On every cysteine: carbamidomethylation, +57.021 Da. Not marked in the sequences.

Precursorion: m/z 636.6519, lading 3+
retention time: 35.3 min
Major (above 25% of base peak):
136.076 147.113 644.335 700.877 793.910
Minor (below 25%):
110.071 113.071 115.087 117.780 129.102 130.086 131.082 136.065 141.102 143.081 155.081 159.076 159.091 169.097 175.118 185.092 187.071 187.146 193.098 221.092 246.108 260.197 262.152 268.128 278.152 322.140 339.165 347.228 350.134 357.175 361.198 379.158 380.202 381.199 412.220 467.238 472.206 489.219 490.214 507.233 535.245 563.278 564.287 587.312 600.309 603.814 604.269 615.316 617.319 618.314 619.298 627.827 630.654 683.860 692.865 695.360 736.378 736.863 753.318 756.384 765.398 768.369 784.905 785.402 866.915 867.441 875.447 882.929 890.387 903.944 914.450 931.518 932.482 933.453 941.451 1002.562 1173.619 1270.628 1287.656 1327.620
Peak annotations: 129.102 -> y1-H2O, 130.086 -> y1-NH3, 131.082 -> a2, 136.076 -> immonium Y, 147.113 -> y1, 159.076 -> b2, 187.071 -> internal GE, 193.098 -> internal GY-CO, 221.092 -> internal GY, 260.197 -> y2, 322.140 -> b3, 339.165 -> internal ELN-H2O, 347.228 -> y3, 350.134 -> internal YGE, 357.175 -> internal ELN, 379.158 -> b4, 587.312 -> y11++, 630.654 -> precursor-H2O+++, 644.335 -> y12++, 700.877 -> y13++, 765.398 -> y14++, 784.905 -> y15-H2O++, 785.402 -> y15-NH3++, 793.910 -> y15++, 875.447 -> y16++, 903.944 -> y17++, 931.518 -> y8, 1002.562 -> y9, 1173.619 -> y11, 1270.628 -> y12-NH3, 1287.656 -> y12
Proposed peptide: TGYGELNGNAGEREISLK - 50%; else TGYGEINGNAGEREISLK - 50%
The sequence fits with Ile and with Leu.
Neutral mass: 1906.934 Da

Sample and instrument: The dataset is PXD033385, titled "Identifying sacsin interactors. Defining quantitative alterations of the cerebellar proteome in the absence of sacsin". The study's record names Homo sapiens and Mus musculus. Conditions of this sample: strain: C57BL/6; material: cerebellum; genotype: Sacs knockout; extract: whole tissue lysate (8 M urea); method: Orbitrap Exploris 480. The digest was prepared with trypsin. Fragmentation mode: HCD.